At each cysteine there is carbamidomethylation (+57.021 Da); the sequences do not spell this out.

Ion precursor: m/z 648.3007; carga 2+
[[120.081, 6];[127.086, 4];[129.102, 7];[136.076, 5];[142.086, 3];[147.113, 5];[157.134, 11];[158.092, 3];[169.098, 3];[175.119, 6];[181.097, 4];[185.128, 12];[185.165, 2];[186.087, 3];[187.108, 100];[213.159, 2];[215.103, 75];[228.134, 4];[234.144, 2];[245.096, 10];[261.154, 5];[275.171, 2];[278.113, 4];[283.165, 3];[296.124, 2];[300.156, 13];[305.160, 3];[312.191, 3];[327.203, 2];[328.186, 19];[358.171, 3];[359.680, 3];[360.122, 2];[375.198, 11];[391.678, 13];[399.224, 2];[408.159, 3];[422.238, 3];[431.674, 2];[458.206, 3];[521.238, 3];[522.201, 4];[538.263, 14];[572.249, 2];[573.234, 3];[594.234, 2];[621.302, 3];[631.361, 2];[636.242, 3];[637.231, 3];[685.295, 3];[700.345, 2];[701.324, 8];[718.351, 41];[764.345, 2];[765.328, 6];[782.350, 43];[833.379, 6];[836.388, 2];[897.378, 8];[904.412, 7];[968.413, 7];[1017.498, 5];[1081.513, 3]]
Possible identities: {"DVLADPM[Oxidation]YNNK": "99%"}
PTMs: oxidation on M7
Elemental formula: C55H86N14O20S
Calculated monoisotopic mass: 1294.5864 Da
Mass error: +0.4 ppm
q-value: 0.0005
Order not fixed by the main ion series: D1-V2
Annotated peaks: 129.102 y1-H2O; 136.076 imm. Y; 147.113 y1; 157.134 int LA-CO; 185.128 int LA; 185.165 int VL-CO; 187.108 a2; 213.159 int VL; 215.103 b2; 245.096 int PM[Oxidation]; 261.154 y2; 278.113 int YN; 300.156 int LAD; 328.186 b3; 358.171 y3-NH3; 359.680 y6-CH4SO++; 360.122 int DPM[Oxidation]; 375.198 y3; 391.678 y6++; 399.224 b4; 408.159 int PM[Oxidation]Y; 521.238 y4-NH3; 522.201 int PM[Oxidation]YN; 538.263 y4; 621.302 y5-CH4SO; 636.242 int PM[Oxidation]YNN; 685.295 y5; 718.351 y6-CH4SO; 765.328 y6-NH3; 782.350 y6; 833.379 y7-CH4SO; 897.378 y7; 904.412 y8-CH4SO; 968.413 y8; 1017.498 y9-CH4SO

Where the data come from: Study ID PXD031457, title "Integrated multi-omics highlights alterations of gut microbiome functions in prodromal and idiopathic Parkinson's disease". Recorded for this sample: organism: human gut metagenome; material: feces; clinical group: idiopathic REM sleep behaviour disorder. Cleaved with trypsin. Spectrometer: Q Exactive HF.